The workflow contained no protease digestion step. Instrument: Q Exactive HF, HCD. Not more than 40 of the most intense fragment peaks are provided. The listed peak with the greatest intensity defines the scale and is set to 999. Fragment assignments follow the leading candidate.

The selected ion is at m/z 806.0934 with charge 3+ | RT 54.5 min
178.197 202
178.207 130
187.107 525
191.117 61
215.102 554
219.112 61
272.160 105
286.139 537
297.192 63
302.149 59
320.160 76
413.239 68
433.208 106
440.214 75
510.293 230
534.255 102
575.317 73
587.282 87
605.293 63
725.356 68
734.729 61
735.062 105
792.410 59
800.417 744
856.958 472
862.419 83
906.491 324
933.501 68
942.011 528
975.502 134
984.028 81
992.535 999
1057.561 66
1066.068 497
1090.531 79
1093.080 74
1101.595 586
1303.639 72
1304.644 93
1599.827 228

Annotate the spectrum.
725.356,y6
862.419,y7 +H
975.502,y8 +L
1090.531,y9 +D
1303.639,y11 +NV
1599.827,y14 +PAK
800.417,y14++
856.958,y15++ +L
906.491,y16++ +V
942.011,y17++ +A
992.535,y18++ +T
1066.068,y19++ +F
1101.595,y20++ +A
734.729,y20+++
215.102,b2 +DV
286.139,b3 +A
433.208,b4 +F
534.255,b5 +T
605.293,b6 +A
933.501,y17-NH3++
984.028,y18-NH3++
1057.561,y19-NH3++
1093.080,y20-NH3++
587.282,b6-H2O
187.107,a2
191.117,internal AF-CO
219.112,internal AF
272.160,internal TAV
297.192,internal PAK
302.149,internal AFT-H2O
320.160,internal AFT
735.062,y20+++ 13C
1304.644,y11 13C

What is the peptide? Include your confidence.
1. DVAFTAVLPAKNVDLHRSQSTF	99%